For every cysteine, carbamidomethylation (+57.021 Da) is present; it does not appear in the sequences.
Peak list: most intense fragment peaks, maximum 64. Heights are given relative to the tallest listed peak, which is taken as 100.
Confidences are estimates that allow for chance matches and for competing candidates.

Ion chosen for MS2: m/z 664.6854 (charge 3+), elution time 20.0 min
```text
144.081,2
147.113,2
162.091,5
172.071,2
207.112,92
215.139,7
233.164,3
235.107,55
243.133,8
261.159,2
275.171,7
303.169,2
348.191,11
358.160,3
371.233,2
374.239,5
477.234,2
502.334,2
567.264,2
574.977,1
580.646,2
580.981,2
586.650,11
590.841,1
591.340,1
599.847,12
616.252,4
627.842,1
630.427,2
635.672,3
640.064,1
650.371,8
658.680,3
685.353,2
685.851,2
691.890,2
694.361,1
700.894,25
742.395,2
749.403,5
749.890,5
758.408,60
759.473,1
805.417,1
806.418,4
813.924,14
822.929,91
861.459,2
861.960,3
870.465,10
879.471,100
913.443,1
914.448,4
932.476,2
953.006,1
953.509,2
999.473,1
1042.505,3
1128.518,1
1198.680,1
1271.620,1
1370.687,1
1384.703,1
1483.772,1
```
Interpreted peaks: 147.11 y1 +K | 275.17 y3 +GA | 374.24 y4 +V | 502.33 y5 +K | 630.43 y6 +K | 759.47 y7 +E | 1198.68 y11 | 599.85 y11^2+ | 650.37 y12^2+ +T | 700.89 y13^2+ +T | 758.41 y14^2+ +D | 822.93 y15^2+ +E | 879.47 y16^2+ +L | 586.65 y16^3+ | 953.01 y17^2+ +F | 635.67 y17^3+ | 235.11 b2 +SF | 348.19 b3 +L | 477.23 b4 +E | 371.23 y7-H2O^2+ | 590.84 y11-H2O^2+ | 591.34 y11-NH3^2+ | 691.89 y13-H2O^2+ | 749.40 y14-H2O^2+ | 749.89 y14-NH3^2+ | 813.92 y15-H2O^2+ | 870.47 y16-H2O^2+ | 207.11 a2 | 658.68 precursor-H2O^3+ | 215.14 int. LE-CO | 233.16 int. FL-CO | 243.13 int. LE | 261.16 int. FL | 358.16 int. LED | 953.51 y17^2+ iso1
Match: SFLEDTTPARDEKKVGAK
Chance of being right: 99%
Precursor mass error: +1.0 ppm
Share of listed intensity explained: 91%
Species: Homo sapiens
Stretches of unproven order: P8-D11, G16-A17

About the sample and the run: The analysed material came from Homo sapiens. Sample details: strain: HEK293T; material: cells. The protein sample was treated with trypsin for digestion. Fragmentation was carried out by HCD.